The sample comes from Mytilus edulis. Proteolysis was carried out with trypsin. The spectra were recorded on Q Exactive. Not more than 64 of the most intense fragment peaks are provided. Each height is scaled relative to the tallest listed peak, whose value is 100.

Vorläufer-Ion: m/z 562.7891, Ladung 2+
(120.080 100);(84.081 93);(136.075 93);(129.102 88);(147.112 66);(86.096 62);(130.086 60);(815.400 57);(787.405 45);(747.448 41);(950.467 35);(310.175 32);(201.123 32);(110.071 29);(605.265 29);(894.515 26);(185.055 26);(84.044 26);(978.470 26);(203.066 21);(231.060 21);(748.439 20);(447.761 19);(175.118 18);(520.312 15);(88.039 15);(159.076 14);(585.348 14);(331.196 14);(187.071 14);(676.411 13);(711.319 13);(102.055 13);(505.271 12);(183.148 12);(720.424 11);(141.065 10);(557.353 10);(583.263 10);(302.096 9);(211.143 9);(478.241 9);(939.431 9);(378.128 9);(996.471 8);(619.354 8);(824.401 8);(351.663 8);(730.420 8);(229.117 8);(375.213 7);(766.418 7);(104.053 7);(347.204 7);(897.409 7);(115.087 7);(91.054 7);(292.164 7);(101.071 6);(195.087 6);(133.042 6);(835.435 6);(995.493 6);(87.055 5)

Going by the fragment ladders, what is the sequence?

At charge 2+, a precursor m/z of 562.7891 gives a neutral mass of 1123.564 Da.

In the y series, reading runs from the C-terminus and begins at water plus a proton (19.018):
y1 147.112: +128.094 = K
y2 310.175: +163.063 = Y
y4 520.312: +210.137 = a mass that would fit L/I + P
y5 676.411: +156.099 = R
y6 747.448: +71.037 = A
y7 894.515: +147.067 = F
Between the last y ion and the whole peptide (MH+): 230.06 = tentatively D + D

b ladder (N-terminus first), start = proton (1.007):
b2 231.060: +230.053 = tentatively D + D
b3 378.128: +147.068 = F
b5 605.265: +227.137 = a mass that would fit A + R, or L/I + N, or Q + V
b7 815.400: +210.135 = a mass that would fit L/I + P
b8 978.470: +163.070 = Y
Mass difference, last b ion to MH+ minus H2O: 128.09 = K

So far the sequence reads (230.053 Da)FAR(210.135 Da)YK, with masses in place of the unread parts.

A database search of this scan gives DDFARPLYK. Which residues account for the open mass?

DD accounts for the 230.053 gap (calc. 230.054).
PL accounts for the 210.135 gap (calc. 210.137).
The peptide's calculated mass is 1123.566 Da.

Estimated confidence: near certain
Matched peaks:
K-NH3 immonium 84.081
L/I immonium 86.096
a1 88.039
F immonium 120.080
y1-H2O 129.102
y1-NH3 130.086
Y immonium 136.075
y1 147.112
internal PL-CO 183.148
a2 203.066
internal PL 211.143
b2 231.060
y2-H2O 292.164
y2 310.175
b6^2 351.663
internal FAR 375.213
b3 378.128
y7^2 447.761
y8^2 505.271
y4 520.312
b5 605.265
y5 676.411
y6-NH3 730.420
y6 747.448
a7 787.405
b7 815.400
y7 894.515
a8 950.467
b8 978.470